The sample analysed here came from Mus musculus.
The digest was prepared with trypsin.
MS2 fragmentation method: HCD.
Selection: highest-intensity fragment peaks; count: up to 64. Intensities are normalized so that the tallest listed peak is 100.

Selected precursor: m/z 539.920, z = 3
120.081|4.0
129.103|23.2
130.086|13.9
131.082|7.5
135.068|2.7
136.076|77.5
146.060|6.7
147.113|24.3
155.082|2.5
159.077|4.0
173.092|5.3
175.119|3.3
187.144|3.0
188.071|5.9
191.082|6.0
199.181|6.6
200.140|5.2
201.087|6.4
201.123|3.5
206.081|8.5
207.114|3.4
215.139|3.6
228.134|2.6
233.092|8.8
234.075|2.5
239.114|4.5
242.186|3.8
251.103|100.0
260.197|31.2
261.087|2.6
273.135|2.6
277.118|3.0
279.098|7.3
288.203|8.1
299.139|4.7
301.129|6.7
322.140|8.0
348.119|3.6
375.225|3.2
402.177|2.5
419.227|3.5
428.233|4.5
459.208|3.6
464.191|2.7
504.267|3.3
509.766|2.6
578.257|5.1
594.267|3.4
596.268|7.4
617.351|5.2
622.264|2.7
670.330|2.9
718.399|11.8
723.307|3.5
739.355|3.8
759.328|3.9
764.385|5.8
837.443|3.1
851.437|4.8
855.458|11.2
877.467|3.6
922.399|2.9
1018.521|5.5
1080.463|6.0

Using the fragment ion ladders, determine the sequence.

The neutral mass calculated from the precursor m/z 539.920 and charge 3+ is 1616.738 Da.

Series: y; read from: C-terminus; start: water plus a proton (19.018):
y1 147.113: +128.095 = K
y2 260.197: +113.084 = L/I
y3 375.225: +115.028 = D
y4 504.267: +129.042 = E
y5 617.351: +113.084 = L/I
y6 718.399: +101.048 = T
y7 855.458: +137.059 = H
y8 1018.521: +163.063 = Y
MH+ exceeds the last y ion by 599.22, corresponding to an unassigned stretch

Reading, N- to C-terminus: <gap 599.22>YHTLEDLK (unresolved stretches are given as masses). Read L as L or I.

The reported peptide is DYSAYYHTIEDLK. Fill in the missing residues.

DYSAY accounts for the 599.22 gap (calc. 599.223).
Calculated mass 1616.736 Da; observed 1616.738 Da.

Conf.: firm, 99%
Fragment assignments: 147.113: y1; 260.197: y2; 375.225: y3; 504.267: y4; 617.351: y5; 718.399: y6; 855.458: y7; 428.233: y7 2+; 1018.521: y8; 509.766: y8 2+; 670.330: y11 2+; 279.098: b2; 622.264: b10 2+; 129.103: y1-H2O; 130.086: y1-NH3; 242.186: y2-H2O; 837.443: y7-H2O; 419.227: y7-H2O 2+; 261.087: b2-H2O; 348.119: b3-H2O; 251.103: a2; 131.082: internal SA-CO; 159.077: internal SA; 187.144: internal TI-CO; 215.139: internal TI; 239.114: internal HT; 273.135: internal YH-CO; 301.129: internal YH; 322.140: internal YSA; 402.177: internal YHT; 459.208: internal TIED; 464.191: internal YYH; 136.076: imm Y